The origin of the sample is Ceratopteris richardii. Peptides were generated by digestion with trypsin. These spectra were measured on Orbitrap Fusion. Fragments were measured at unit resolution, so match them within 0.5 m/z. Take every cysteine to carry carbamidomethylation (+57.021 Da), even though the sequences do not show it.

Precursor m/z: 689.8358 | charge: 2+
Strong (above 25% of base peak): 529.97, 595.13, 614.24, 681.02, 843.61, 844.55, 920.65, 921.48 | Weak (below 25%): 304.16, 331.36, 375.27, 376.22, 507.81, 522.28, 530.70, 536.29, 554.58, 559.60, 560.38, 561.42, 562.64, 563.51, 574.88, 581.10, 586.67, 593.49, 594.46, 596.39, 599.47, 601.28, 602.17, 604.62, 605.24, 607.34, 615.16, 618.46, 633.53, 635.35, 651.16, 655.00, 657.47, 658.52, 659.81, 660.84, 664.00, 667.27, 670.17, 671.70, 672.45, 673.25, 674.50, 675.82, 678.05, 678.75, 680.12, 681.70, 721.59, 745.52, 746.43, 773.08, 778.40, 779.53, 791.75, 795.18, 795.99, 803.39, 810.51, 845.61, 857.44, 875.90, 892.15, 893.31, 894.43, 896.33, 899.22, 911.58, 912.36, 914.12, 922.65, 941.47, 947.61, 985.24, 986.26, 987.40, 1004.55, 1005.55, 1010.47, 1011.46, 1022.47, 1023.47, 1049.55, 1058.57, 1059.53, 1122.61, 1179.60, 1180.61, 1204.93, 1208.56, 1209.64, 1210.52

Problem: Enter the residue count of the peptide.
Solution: Its length is 13 residues.

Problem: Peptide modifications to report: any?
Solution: Negative.

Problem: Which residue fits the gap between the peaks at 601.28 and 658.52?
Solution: The difference is 57.24, which corresponds to glycine (G), residue mass 57.02.

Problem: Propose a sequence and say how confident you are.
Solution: AVSVEDGQAFAER, 99%

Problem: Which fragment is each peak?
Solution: prec-H2O++ 681.02; y9 1022.47; y8 893.31; y4 522.28; y3 375.27; y9 isotope 1023.47; y5 593.49; y7 778.40; b10 1004.55; y8 isotope 894.43; b7 658.52; y11 1208.56; y10++ 561.42; y11 isotope 1209.64; b10 isotope 1005.55; b9 857.44; y2 304.16; b6 601.28; b11-NH3 1058.57; y5 isotope 594.46; y3 isotope 376.22

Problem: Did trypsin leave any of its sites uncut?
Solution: It has none.